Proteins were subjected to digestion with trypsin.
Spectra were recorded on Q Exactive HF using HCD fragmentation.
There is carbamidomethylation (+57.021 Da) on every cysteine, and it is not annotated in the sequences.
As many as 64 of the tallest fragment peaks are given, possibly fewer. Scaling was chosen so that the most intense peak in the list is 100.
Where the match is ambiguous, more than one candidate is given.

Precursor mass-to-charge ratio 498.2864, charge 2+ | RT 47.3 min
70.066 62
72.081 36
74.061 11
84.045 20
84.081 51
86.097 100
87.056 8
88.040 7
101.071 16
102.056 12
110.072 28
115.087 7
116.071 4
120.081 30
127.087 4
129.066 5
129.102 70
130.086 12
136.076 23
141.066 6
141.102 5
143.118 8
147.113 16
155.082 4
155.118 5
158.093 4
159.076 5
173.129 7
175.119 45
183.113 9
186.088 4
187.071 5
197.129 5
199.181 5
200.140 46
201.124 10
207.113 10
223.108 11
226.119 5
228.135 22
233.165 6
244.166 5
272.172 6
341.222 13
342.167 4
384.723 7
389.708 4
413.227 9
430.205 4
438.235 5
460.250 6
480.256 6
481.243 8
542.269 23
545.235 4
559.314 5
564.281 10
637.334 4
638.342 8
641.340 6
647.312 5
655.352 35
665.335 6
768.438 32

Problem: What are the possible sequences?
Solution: NLLIEHTR
Probability correct: 98%

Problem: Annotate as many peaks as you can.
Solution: Imm-L/I 86.097, a2 200.140, y1 175.119, y5 655.352, y6 768.438, Imm-H 110.072, y4 542.269, b2 228.135, Imm-E-H2O 84.045, b3 341.222, Imm-E 102.056, Imm-T 74.061, y3 413.227, int(IEHT) 481.243, a1 87.056, y6(2+) 384.723, y1-NH3 158.093